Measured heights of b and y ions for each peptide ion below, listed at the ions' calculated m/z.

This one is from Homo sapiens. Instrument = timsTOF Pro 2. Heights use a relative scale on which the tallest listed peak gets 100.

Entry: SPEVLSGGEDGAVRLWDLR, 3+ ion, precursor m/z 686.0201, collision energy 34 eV
x 288.203; rel_int 44.58; assignment y2
x 314.135; rel_int 100.00; assignment b3
x 413.203; rel_int 98.78; assignment b4
x 526.287; rel_int 47.00; assignment b5
x 543.314; rel_int 59.03; assignment y9^2
x 589.309; rel_int 32.52; assignment y4
x 600.828; rel_int 87.94; assignment y10^2
x 613.319; rel_int 44.58; assignment b6
x 665.349; rel_int 98.78; assignment y11^2
x 722.371; rel_int 45.78; assignment y13^2
x 765.887; rel_int 62.65; assignment y14^2
x 822.429; rel_int 42.16; assignment y15^2
x 871.963; rel_int 28.91; assignment y16^2
x 936.484; rel_int 73.49; assignment y17^2
x 971.432; rel_int 28.91; assignment b10
x 1200.648; rel_int 12.05; assignment y10

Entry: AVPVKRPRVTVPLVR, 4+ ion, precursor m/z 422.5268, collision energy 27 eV
x 242.666; rel_int 46.73; assignment y4^2
x 274.187; rel_int 46.73; assignment y2
x 387.271; rel_int 27.17; assignment y3
x 470.309; rel_int 58.69; assignment y8^2
x 484.324; rel_int 44.56; assignment y4
x 495.329; rel_int 64.11; assignment b5
x 518.835; rel_int 100.00; assignment y9^2
x 583.393; rel_int 13.05; assignment y5
x 660.933; rel_int 57.62; assignment y11^2
x 684.440; rel_int 34.79; assignment y6
x 710.467; rel_int 57.62; assignment y12^2
x 783.509; rel_int 36.96; assignment y7
x 904.584; rel_int 10.87; assignment b8

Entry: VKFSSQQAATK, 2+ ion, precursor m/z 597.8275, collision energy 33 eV
x 228.171; rel_int 67.77; assignment b2
x 248.160; rel_int 38.89; assignment y2
x 319.198; rel_int 12.22; assignment y3
x 375.239; rel_int 63.33; assignment b3
x 390.235; rel_int 81.10; assignment y4
x 518.293; rel_int 52.25; assignment y5
x 549.303; rel_int 66.65; assignment b5
x 646.352; rel_int 61.13; assignment y6
x 733.384; rel_int 13.33; assignment y7
x 820.416; rel_int 100.00; assignment y8
x 876.457; rel_int 50.00; assignment b8
x 947.495; rel_int 13.33; assignment b9
x 967.484; rel_int 72.22; assignment y9
x 1048.542; rel_int 27.78; assignment b10
x 1095.579; rel_int 30.00; assignment y10

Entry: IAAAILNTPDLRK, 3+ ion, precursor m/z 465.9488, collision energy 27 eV
x 256.166; rel_int 44.58; assignment b3
x 303.214; rel_int 15.66; assignment y2
x 314.692; rel_int 100.00; assignment y5^2
x 327.203; rel_int 37.35; assignment b4
x 365.216; rel_int 13.26; assignment y6^2
x 416.298; rel_int 100.00; assignment y3
x 422.238; rel_int 65.04; assignment y7^2
x 440.287; rel_int 57.81; assignment b5
x 478.780; rel_int 47.00; assignment y8^2
x 531.325; rel_int 62.65; assignment y4
x 535.322; rel_int 90.38; assignment y9^2
x 553.371; rel_int 28.91; assignment b6
x 606.359; rel_int 85.55; assignment y11^2
x 628.378; rel_int 75.93; assignment y5
x 641.878; rel_int 36.13; assignment y12^2
x 729.425; rel_int 63.87; assignment y6
x 843.468; rel_int 87.94; assignment y7
x 956.552; rel_int 56.64; assignment y8
x 1069.636; rel_int 59.03; assignment y9
x 1140.674; rel_int 68.65; assignment y10

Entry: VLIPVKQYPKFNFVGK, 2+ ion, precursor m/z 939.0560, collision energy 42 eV
x 213.160; rel_int 24.07; assignment b2
x 303.203; rel_int 40.75; assignment y3
x 326.244; rel_int 37.04; assignment b3
x 423.297; rel_int 59.28; assignment b4
x 450.271; rel_int 64.79; assignment y4
x 564.314; rel_int 77.78; assignment y5
x 650.460; rel_int 18.52; assignment b6
x 711.382; rel_int 44.43; assignment y6
x 778.519; rel_int 48.14; assignment b7
x 936.530; rel_int 81.49; assignment y8
x 941.582; rel_int 20.37; assignment b8
x 1166.730; rel_int 37.04; assignment b10
x 1227.652; rel_int 100.00; assignment y10
x 1313.798; rel_int 59.28; assignment b11
x 1355.747; rel_int 18.52; assignment y11
x 1427.841; rel_int 48.14; assignment b12
x 1551.868; rel_int 25.93; assignment y13

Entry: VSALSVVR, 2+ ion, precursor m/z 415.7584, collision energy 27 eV
x 175.119; rel_int 32.30; assignment y1
x 274.187; rel_int 12.72; assignment y2
x 373.256; rel_int 16.83; assignment y3
x 458.261; rel_int 7.21; assignment b5
x 460.288; rel_int 41.58; assignment y4
x 573.372; rel_int 31.27; assignment y5
x 644.409; rel_int 43.65; assignment y6
x 731.441; rel_int 100.00; assignment y7